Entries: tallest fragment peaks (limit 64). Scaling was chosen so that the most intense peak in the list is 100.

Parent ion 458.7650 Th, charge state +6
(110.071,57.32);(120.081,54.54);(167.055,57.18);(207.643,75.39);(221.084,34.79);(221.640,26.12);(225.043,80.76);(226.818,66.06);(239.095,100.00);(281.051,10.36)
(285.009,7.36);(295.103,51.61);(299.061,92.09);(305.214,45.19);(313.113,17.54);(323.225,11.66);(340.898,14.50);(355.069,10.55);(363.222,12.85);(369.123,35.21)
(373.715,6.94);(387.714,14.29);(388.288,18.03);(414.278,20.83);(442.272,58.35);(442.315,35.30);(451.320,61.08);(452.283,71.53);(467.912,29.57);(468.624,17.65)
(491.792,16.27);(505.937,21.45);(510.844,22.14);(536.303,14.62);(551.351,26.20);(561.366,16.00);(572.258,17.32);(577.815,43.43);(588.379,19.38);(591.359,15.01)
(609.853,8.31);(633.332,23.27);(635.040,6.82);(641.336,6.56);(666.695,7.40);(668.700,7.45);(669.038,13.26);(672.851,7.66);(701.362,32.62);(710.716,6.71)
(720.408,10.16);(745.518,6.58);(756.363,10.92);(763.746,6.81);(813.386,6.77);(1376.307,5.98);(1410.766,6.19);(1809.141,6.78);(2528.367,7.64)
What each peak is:
mz,ion
451.320,y1+ +K[+304.2071]
442.315,y2++ +K[+304.2071]
510.844,y3++ +H
340.898,y3+++
561.366,y4++ +T
468.624,y7+++ +GPQ
635.040,y11+++
720.408,y14+++ +GQA
442.272,b1+ +[+304.2071]-H
221.640,b1++
387.714,b4++ +FGQ
672.851,b9++
701.362,b10++ +G
467.912,b10+++
414.278,a1+
110.071,immonium H
120.081,immonium F
305.214,whole tag
Candidate: [+304.2071]-HFGQAIRDDGPQTHK[+304.2071]K[+304.2071]
Certainty: confident
Modifications: a TMTpro tag on the N-terminus, a TMTpro tag on K15 and a TMTpro tag on K16
Molecular formula: C103[13C]21H198N30[15N]6O33
Precursor mass error: +0.5 ppm
Intensity explained: 33%
Bond coverage: 10 of 15
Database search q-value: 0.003
Species: Bdellovibrio bacteriovorus
Observed mass: 2746.546 Da

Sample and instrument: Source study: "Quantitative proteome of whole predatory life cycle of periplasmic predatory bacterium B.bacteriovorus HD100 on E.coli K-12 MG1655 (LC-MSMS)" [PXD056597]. The sample under study is from Bdellovibrio bacteriovorus HD100. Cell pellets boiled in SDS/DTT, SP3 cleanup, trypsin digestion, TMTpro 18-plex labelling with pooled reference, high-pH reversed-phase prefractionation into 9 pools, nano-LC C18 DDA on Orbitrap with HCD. Conditions of this sample: strain: HD100 and K-12 MG1655; material: cell pellet; genotype: wild type; medium: Ca/HEPES buffer. Enzyme: trypsin. Mass spectrometer used: Orbitrap Fusion Lumos.